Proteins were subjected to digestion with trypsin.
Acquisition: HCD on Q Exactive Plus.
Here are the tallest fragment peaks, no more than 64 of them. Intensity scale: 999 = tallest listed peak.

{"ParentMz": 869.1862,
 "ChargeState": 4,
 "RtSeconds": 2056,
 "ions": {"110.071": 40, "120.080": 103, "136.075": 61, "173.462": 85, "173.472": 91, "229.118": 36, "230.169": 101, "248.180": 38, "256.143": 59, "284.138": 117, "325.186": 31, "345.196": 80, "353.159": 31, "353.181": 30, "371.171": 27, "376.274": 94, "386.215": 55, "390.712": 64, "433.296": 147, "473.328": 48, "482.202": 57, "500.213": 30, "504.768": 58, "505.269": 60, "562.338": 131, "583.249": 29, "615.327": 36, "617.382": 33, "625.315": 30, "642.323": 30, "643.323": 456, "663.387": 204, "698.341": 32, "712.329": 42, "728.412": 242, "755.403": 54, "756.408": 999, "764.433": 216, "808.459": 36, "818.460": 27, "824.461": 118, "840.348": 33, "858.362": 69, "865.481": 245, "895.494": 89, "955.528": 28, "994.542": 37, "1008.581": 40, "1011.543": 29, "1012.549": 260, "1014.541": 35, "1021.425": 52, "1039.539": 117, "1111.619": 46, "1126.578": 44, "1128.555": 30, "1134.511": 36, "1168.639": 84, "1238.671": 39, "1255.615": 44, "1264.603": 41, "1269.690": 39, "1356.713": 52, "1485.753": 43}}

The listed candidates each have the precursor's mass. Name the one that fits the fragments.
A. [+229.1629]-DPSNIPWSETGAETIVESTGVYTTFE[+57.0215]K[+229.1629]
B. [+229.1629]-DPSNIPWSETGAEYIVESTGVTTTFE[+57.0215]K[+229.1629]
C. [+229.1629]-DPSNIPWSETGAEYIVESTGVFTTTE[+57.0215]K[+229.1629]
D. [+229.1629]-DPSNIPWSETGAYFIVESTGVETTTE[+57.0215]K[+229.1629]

Result: C, [+229.1629]-DPSNIPWSETGAEYIVESTGVFTTTE[+57.0215]K[+229.1629]. Matches (b and y ions) = 8 for A, 14 for B, 17 for C and 12 for D.

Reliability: very likely, 90%
Interpreted peaks:
m/z 376.274: y1 +K[+229.1629]
m/z 562.338: y2 +E[+57.0215]
m/z 663.387: y3 +T
m/z 764.433: y4 +T
m/z 865.481: y5 +T
m/z 1012.549: y6 +F
m/z 1111.619: y7 +V
m/z 1168.639: y8 +G
m/z 1269.690: y9 +T
m/z 1356.713: y10 +S
m/z 1485.753: y11 +E
m/z 345.196: b1 +[+229.1629]-D
m/z 643.323: b4 +PSN
m/z 756.408: b5 +I
m/z 1039.539: b7 +PW
m/z 1126.578: b8 +S
m/z 1255.615: b9 +E
m/z 994.542: y6-H2O
m/z 625.315: b4-H2O
m/z 615.327: a4
m/z 728.412: a5
m/z 1011.543: a7
m/z 229.118: internal-VE
m/z 256.143: internal-PW-CO
m/z 284.138: internal-PW
m/z 325.186: internal-NIP
m/z 353.159: internal-PWS-H2O
m/z 371.171: internal-PWS
m/z 500.213: internal-PWSE
m/z 120.080: immonium F
m/z 136.075: immonium Y
m/z 230.169: tag ion